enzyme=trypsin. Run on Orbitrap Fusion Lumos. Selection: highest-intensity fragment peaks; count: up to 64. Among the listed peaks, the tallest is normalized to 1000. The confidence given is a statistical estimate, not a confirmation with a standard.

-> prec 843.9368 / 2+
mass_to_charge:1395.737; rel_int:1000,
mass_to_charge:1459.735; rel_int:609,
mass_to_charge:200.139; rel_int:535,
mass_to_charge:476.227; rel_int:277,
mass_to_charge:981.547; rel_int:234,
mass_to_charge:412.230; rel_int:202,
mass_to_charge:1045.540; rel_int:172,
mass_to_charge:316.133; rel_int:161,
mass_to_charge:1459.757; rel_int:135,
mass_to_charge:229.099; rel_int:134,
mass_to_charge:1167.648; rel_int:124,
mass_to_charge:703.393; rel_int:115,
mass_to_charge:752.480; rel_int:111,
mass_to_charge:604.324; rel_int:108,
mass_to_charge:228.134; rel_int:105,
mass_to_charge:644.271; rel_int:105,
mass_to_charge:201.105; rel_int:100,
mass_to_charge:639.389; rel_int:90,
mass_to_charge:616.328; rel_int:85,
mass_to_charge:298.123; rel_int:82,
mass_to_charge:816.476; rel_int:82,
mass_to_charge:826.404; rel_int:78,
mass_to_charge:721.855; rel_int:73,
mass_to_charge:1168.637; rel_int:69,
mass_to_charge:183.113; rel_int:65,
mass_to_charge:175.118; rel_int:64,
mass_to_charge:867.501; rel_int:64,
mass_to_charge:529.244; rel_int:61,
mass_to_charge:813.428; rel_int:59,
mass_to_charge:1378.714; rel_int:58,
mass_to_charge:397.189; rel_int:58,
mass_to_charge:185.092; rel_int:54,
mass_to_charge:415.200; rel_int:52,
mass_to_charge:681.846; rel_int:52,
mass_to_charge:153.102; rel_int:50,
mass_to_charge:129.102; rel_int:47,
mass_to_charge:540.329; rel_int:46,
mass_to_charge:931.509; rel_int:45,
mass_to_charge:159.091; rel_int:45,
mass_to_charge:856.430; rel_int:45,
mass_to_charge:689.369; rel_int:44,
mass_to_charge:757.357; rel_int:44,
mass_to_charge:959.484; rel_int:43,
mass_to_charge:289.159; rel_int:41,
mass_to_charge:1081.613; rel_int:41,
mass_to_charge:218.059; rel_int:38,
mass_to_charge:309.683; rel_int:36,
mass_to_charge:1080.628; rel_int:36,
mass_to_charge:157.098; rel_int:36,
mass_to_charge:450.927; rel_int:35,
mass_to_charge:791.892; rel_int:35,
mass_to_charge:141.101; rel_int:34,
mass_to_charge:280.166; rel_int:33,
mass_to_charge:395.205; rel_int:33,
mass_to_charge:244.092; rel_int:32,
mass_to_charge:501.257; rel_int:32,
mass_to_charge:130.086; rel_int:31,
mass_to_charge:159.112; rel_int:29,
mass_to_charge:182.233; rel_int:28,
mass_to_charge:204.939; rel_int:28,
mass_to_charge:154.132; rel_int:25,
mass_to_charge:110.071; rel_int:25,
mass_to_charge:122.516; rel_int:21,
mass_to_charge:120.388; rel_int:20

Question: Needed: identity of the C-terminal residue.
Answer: Arginine, symbol R.

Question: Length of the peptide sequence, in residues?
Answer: Residue count: 15.

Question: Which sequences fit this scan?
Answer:
  NIPMSVNDIVKPGM[Oxidation]R (prob. 0.98)

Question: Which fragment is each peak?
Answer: 175.118 y1, 200.139 a2, 228.134 b2, 298.123 int. PMS-H2O, 316.133 int. PMS, 412.230 y4-CH4SO, 415.200 int. PMSV, 476.227 y4, 529.244 int. PMSVN, 540.329 y5-CH4SO, 604.324 y5, 616.328 y11²⁺, 639.389 y6-CH4SO, 644.271 int. PMSVND, 681.846 y12²⁺, 703.393 y6, 721.855 y13-NH3²⁺, 752.480 y7-CH4SO, 816.476 y7, 867.501 y8-CH4SO, 931.509 y8, 981.547 y9-CH4SO, 1045.540 y9, 1167.648 y11-CH4SO, 1395.737 y13-CH4SO, 1459.735 y13

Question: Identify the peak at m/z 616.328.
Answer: Peak m/z 616.328 -> y11²⁺: the last 11 residues (SVNDIVKPGMR), charge 2+.

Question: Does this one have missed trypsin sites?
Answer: None were missed.